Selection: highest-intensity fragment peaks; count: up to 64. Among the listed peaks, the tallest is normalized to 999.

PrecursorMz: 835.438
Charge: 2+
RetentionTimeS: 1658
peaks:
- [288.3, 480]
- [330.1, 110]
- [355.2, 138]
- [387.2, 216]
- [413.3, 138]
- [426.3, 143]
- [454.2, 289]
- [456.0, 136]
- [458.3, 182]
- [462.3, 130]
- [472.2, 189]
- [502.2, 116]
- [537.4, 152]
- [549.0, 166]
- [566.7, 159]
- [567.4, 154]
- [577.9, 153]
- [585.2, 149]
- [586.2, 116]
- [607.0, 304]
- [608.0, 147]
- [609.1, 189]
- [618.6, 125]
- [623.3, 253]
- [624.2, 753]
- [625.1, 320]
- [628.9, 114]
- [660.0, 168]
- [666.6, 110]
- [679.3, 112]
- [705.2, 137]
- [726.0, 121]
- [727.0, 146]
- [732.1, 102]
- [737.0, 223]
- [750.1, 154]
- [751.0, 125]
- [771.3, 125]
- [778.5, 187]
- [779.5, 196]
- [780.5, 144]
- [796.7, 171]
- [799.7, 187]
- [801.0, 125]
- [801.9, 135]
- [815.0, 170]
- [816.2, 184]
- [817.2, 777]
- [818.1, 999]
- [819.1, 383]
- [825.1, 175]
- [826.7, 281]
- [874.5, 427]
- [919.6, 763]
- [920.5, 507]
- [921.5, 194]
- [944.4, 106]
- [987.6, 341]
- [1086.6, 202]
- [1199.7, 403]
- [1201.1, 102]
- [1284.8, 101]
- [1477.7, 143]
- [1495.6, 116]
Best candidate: QENVLVIC(+47.98)HQAVLR (high)
Modified residues: trioxidation on C8
Bond coverage: 7 of 13
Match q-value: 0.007
Measured neutral mass: 1668.861 Da
Stretches of unproven order: Q1-V4, C8-Q10, L13-R14
Peak annotations: y2 at 288.3 | b3-NH3 at 355.2 | y3 at 387.2 | b4-NH3 at 454.2 | y4 at 458.3 | b10++ at 607.0 | b7-H2O at 778.5 | b7-NH3 at 779.5 | p-H2O++ at 826.7 | y7 at 874.5 | y8 at 987.6 | y9 at 1086.6 | y10 at 1199.7 | b13-H2O at 1477.7

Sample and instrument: Taxon: Homo sapiens. Sample conditions: strain: HEK293T; material: cells; extract: anti-Flag affinity purification eluate, in-gel tryptic digest. The proteins were cleaved with trypsin. Setup: Orbitrap Fusion Lumos, CID. Fragment tolerance: 0.5 m/z.